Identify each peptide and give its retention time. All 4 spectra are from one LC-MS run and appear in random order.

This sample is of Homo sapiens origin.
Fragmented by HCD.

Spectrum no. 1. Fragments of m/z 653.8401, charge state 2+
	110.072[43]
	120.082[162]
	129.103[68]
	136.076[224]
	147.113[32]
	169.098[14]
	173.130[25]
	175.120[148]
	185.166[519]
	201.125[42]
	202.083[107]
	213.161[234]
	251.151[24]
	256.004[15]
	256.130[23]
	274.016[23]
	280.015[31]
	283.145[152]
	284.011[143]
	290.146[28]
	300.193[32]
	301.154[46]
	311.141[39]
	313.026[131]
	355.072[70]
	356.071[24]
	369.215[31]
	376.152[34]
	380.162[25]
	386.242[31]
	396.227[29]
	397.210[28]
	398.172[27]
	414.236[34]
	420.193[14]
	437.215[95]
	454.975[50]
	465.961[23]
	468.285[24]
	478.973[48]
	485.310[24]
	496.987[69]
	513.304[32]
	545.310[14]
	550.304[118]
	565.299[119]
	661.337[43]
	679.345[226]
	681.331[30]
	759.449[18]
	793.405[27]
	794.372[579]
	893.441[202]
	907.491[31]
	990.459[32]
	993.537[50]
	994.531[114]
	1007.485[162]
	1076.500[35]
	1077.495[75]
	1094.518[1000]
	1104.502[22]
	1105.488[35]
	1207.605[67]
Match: VLSNVDELFDR, probability 0.99
Annotated peaks: 175.120: y1 +R; 290.146: y2 +D; 437.215: y3 +F; 550.304: y4 +L; 679.345: y5 +E; 794.372: y6 +D; 893.441: y7 +V; 1007.485: y8 +N; 1094.518: y9 +S; 1207.605: y10 +L; 213.161: b2 +VL; 300.193: b3 +S; 414.236: b4 +N; 513.304: b5 +V; 420.193: y3-NH3; 661.337: y5-H2O; 990.459: y8-NH3; 1076.500: y9-H2O; 1077.495: y9-NH3; 396.227: b4-H2O; 397.210: b4-NH3; 185.166: a2; 386.242: a4; 485.310: a5; 173.130: int. LS-CO; 201.125: int. LS; 202.083: int. SN; 301.154: int. SNV; 120.082: Imm-F
tR = 49.8 min

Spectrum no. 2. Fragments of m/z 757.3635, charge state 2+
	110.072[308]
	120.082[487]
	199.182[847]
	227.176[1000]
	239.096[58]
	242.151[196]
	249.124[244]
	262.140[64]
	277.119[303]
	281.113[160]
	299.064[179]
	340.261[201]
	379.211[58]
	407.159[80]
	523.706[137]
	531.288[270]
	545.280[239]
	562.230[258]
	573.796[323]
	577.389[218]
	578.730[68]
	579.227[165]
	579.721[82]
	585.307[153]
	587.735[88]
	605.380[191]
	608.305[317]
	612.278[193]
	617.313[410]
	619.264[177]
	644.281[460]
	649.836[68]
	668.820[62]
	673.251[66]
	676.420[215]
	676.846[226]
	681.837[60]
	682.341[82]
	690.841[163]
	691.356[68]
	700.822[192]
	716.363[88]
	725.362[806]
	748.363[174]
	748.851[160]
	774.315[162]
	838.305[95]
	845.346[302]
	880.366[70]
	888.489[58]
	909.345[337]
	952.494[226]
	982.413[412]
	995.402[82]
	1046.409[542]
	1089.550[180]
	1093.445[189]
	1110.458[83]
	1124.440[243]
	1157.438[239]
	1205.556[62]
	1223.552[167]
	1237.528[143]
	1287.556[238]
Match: LLLQHAM[Oxidation]EHGSFD, probability 0.99
Annotated peaks: 281.113: y2 +FD; 562.230: y5 +HGS; 838.305: y7 +M[Oxidation]E; 909.345: y8 +A; 1046.409: y9 +H; 523.706: y9++; 587.735: y10++ +Q; 1287.556: y11 +L; 644.281: y11++; 700.822: y12++ +L; 227.176: b2 +LL; 340.261: b3 +L; 605.380: b5 +QH; 676.420: b6 +A; 952.494: b8 +M[Oxidation]E; 1089.550: b9 +H; 545.280: b9++; 573.796: b10++ +G; 617.313: b11++ +S; 690.841: b12++ +F; 407.159: y4-H2O; 673.251: y6-H2O; 845.346: y8-CH4SO; 1110.458: y10-CH4SO; 1157.438: y10-NH3; 578.730: y10-H2O++; 579.227: y10-NH3++; 1223.552: y11-CH4SO; 612.278: y11-CH4SO++; 668.820: y12-CH4SO++; 608.305: b11-H2O++; 681.837: b12-H2O++; 199.182: a2; 577.389: a5; 725.362: prec-CH4SO++; 748.363: prec-H2O++; 748.851: prec-NH3++; 242.151: int. LQ; 379.211: int. LQH; 110.072: Imm-H; 120.082: Imm-F; 682.341: b12-H2O++ iso1
tR = 34.8 min

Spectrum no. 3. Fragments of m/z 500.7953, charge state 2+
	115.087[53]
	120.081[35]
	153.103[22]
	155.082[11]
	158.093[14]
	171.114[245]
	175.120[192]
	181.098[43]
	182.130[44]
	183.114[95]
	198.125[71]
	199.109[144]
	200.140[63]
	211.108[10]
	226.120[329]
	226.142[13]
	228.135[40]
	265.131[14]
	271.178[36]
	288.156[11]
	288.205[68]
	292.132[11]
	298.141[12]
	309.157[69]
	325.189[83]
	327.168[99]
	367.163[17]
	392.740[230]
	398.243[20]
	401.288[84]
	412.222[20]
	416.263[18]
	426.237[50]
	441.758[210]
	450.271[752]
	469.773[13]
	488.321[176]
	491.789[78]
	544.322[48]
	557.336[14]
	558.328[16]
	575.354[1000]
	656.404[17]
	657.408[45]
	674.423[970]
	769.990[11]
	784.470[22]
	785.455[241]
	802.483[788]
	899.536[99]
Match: TPQVSSLLR, probability 0.99
Annotated peaks: 175.120: y1 +R; 288.205: y2 +L; 401.288: y3 +L; 488.321: y4 +S; 575.354: y5 +S; 674.423: y6 +V; 802.483: y7 +Q; 899.536: y8 +P; 450.271: y8++; 199.109: b2 +TP; 327.168: b3 +Q; 426.237: b4 +V; 158.093: y1-NH3; 271.178: y2-NH3; 558.328: y5-NH3; 784.470: y7-H2O; 785.455: y7-NH3; 392.740: y7-H2O++; 441.758: y8-NH3++; 181.098: b2-H2O; 309.157: b3-H2O; 171.114: a2; 398.243: a4; 491.789: prec-H2O++; 198.125: int. PQ-CO; 200.140: int. QV-CO; 226.120: int. PQ; 228.135: int. QV; 288.156: int. SSL; 325.189: int. PQV; 412.222: int. PQVS
tR = 61.6 min

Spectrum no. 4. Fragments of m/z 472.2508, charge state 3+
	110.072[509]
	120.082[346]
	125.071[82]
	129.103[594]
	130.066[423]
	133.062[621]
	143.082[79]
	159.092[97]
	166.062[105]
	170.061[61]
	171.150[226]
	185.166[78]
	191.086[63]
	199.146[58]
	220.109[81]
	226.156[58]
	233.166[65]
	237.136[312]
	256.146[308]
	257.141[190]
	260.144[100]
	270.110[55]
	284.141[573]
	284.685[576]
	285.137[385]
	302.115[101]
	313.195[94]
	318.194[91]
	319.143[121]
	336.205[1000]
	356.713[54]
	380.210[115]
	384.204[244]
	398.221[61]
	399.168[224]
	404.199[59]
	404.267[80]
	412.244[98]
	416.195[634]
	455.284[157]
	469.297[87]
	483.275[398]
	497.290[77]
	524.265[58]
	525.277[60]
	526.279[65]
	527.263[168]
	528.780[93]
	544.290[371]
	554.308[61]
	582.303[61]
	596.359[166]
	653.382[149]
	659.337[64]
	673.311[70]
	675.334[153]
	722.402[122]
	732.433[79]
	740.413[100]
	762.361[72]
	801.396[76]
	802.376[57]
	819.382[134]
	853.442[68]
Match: VVHFLGSMKPWN, probability 0.99
Annotated peaks: 133.062: y1 +N; 319.143: y2 +W; 416.195: y3 +P; 544.290: y4 +K; 675.334: y5 +M; 762.361: y6 +S; 819.382: y7 +G; 199.146: b2 +VV; 336.205: b3 +H; 483.275: b4 +F; 596.359: b5 +L; 653.382: b6 +G; 740.413: b7 +S; 302.115: y2-NH3; 399.168: y3-NH3; 526.279: y4-H2O; 527.263: y4-NH3; 318.194: b3-H2O; 722.402: b7-H2O; 853.442: b8-H2O; 171.150: a2; 226.156: int. KP; 237.136: int. VH; 256.146: int. PW-CO; 257.141: int. HF-CO; 260.144: int. MK; 284.141: int. PW; 285.137: int. HF; 384.204: int. VHF; 398.221: int. HFL; 404.199: int. GSMK; 497.290: int. VHFL; 110.072: Imm-H; 120.082: Imm-F; 159.092: Imm-W
tR = 47.4 min